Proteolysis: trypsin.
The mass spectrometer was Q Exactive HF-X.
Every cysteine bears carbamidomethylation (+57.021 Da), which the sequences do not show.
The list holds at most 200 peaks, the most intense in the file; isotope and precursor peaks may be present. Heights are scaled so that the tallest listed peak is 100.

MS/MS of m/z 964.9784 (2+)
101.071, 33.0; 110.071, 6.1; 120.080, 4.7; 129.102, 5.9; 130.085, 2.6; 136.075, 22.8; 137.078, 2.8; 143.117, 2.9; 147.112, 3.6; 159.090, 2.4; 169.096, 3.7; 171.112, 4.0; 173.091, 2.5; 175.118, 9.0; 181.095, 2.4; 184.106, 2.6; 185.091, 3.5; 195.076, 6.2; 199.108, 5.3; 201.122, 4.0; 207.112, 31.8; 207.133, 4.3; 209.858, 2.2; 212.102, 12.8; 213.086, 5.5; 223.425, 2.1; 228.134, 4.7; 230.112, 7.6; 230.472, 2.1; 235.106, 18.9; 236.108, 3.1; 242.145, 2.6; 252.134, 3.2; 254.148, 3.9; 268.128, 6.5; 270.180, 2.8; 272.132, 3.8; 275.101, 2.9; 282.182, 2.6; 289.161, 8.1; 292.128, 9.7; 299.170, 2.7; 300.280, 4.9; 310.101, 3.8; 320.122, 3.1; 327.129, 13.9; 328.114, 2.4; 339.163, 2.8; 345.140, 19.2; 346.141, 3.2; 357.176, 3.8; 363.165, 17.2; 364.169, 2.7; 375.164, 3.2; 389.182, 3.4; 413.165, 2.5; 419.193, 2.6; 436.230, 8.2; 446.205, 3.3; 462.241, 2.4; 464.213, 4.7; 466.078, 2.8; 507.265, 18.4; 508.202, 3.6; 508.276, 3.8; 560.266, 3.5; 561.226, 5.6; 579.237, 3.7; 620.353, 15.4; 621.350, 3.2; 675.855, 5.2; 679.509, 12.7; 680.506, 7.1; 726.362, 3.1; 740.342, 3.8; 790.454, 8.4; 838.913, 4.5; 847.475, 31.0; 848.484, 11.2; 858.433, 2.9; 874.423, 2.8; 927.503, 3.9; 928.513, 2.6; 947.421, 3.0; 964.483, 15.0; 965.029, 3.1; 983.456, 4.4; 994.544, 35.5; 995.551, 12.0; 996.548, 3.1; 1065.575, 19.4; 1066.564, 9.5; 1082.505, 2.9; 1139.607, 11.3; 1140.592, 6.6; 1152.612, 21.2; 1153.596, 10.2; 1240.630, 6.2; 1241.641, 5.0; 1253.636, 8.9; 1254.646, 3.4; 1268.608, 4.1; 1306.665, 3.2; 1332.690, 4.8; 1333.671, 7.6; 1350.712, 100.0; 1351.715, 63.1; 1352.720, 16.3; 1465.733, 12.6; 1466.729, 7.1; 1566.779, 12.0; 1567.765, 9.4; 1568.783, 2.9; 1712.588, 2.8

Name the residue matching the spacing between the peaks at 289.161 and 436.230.
That is a gap of 147.069, so it matches phenylalanine (F) (residue mass 147.068).

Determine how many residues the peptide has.
It has 18 residues.

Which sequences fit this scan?
AYQTDPTSAFGGIIAFNR
Estimated confidence: confident
Other contenders: -

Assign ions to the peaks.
{"101.071": "imm. Q", "120.080": "imm. F", "136.075": "imm. Y", "137.078": "imm. Y 13C", "143.117": "int(GI-28)", "171.112": "int(GI)", "175.118": "y1", "181.095": "int(PT-18)", "185.091": "int(DP-28)", "199.108": "int(PT)", "207.112": "a2", "212.102": "int(QT-18)", "213.086": "int(DP)", "228.134": "int(GGI)", "230.112": "int(QT)", "235.106": "b2", "236.108": "b2 13C", "272.132": "y2-17", "289.161": "y2", "292.128": "int(YQ)", "327.129": "int(QTD-18)", "345.140": "int(QTD)", "346.141": "int(QTD) 13C", "357.176": "int(PTSA)", "363.165": "b3", "364.169": "b3 13C", "436.230": "y3", "446.205": "b4-18", "464.213": "b4", "507.265": "y4", "508.202": "int(YQTD)", "561.226": "b5-18", "579.237": "b5", "620.353": "y5", "675.855": "y13^2", "790.454": "y7", "838.913": "y16-18^2", "847.475": "y8", "848.484": "y8 13C", "994.544": "y9", "995.551": "y9 13C", "996.548": "y9 13C2", "1065.575": "y10", "1152.612": "y11", "1332.690": "y13-18", "1333.671": "y13-17", "1350.712": "y13", "1351.715": "y13 13C", "1352.720": "y13 13C2", "1465.733": "y14", "1466.729": "y14 13C", "1566.779": "y15"}

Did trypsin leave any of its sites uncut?
No.

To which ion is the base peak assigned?
The peak at m/z 1350.712 is assigned to y13, which represents the last 13 residues (PTSAFGGIIAFNR), charge 1+.

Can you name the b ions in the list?
b2, b3, b4 and b5.

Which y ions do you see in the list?
y1, y2, y3, y4, y5, y7, y8, y9, y10, y11, y13, y14 and y15.